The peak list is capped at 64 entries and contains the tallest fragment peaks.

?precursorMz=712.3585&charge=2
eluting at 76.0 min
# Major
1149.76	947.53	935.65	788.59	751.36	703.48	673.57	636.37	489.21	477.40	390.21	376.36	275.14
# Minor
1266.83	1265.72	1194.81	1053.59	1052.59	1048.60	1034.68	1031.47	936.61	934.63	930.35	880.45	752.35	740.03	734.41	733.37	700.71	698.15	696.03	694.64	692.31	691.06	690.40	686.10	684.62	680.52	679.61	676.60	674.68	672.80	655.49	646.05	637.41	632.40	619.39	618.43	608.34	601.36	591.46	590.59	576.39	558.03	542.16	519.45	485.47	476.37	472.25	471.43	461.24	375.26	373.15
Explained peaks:
673.57,y4+
935.65,y6+
788.59,y5+
751.36,b6+
489.21,b4+
636.37,b5+
390.21,b3+
477.40,y2+
1149.76,y8+
703.48,parent-H2O++
376.36,y1+
275.14,b2+
947.53,b8+
1034.68,y7+
461.24,a4+
1048.60,b9+
619.39,b5-NH3+
472.25,b4-NH3+
608.34,a5+
734.41,b6-NH3+
674.68,y4+ M+1
637.41,b5+ M+1
936.61,y6+ M+1
576.39,y3+
733.37,b6-H2O+
618.43,b5-H2O+
1031.47,b9-NH3+
752.35,b6+ M+1
373.15,b3-NH3+
Possible sequences:
1) NC(cam)DVFDPVTK(tmt), very high, 99%
Mods: carbamidomethylation on C2 and a TMT 6/10/11-plex tag on K10
Mass error: +0.6 ppm
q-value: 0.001
Protein match: Influenza virus NS1A-binding protein (IVNS1ABP, Q9Y6Y0)
Position in protein: 481-490
Taxon: Homo sapiens
Neutral mass: 1422.702 Da
Stretches of unproven order: N1-C2

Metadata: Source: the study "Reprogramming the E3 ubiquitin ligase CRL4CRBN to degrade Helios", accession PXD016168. Material from Homo sapiens was analysed. Recorded for this sample: run type: fraction series; strain: Jurkat; material: cells; health: T-cell acute lymphoblastic leukemia cell line; time: 4 hours; tmt channels: vehicle (DMSO) x3, ALV1 1 µM, ALV2 1 µM; fraction: 20. Protein cleavage by trypsin. Fragment spectra were generated by CID and measured on Orbitrap Fusion Lumos. Low-resolution MS/MS; allow 0.5 m/z on fragment masses.